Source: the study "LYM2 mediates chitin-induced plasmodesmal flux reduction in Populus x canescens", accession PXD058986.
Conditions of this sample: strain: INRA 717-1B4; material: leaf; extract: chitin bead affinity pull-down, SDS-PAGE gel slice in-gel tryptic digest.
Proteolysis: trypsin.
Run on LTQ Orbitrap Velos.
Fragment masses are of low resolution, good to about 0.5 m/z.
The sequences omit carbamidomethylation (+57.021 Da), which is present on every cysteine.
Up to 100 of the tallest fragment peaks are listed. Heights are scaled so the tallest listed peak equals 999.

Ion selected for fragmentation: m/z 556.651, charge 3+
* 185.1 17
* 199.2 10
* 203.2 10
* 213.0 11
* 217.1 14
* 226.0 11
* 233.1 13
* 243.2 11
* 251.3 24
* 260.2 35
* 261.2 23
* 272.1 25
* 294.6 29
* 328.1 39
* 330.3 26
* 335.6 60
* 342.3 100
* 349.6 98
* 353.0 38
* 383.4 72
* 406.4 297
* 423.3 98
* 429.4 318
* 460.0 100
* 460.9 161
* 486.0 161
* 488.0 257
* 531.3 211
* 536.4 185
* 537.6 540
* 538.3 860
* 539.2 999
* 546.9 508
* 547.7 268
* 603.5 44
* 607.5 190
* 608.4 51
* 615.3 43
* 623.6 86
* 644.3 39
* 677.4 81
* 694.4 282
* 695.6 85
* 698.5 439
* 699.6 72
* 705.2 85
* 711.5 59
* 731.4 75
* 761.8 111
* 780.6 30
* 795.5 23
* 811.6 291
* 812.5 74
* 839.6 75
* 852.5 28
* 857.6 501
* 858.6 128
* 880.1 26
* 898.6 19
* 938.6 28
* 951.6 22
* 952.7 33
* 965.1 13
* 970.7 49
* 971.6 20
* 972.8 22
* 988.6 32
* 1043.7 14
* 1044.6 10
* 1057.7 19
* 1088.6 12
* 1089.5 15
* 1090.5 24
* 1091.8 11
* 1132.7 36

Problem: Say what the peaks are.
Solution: y(3) (423.3) | y(4) (536.4) | y(5) (607.5) | y(6) (694.4) | y(7) (857.6) | y(7)++ (429.4) | y(8) (970.7) | y(8)++ (486.0) | b(6) (698.5) | b(7) (811.6) | b(8)++ (488.0) | b(9)++ (531.3) | b(10) (1132.7) | b(11)++ (623.6) | b(12)++ (705.2) | b(13)++ (761.8) | y(7)-H2O (839.6) | y(8)-H2O (952.7) | b(7)++ or y(3)-NH3 (406.4) | y(5) iso1 (608.4) | y(6) iso1 (695.6) | b(6) iso1 (699.6) | b(7) iso1 (812.5) | y(7) iso1 (858.6) | y(8) iso1 (971.6)

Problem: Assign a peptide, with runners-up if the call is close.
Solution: DRLEALIYSAIYLK - 0.99

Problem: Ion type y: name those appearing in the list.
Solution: y3, y4, y5, y6, y7 and y8.

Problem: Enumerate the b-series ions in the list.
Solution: b6, b7, b8, b9, b10, b11, b12 and b13.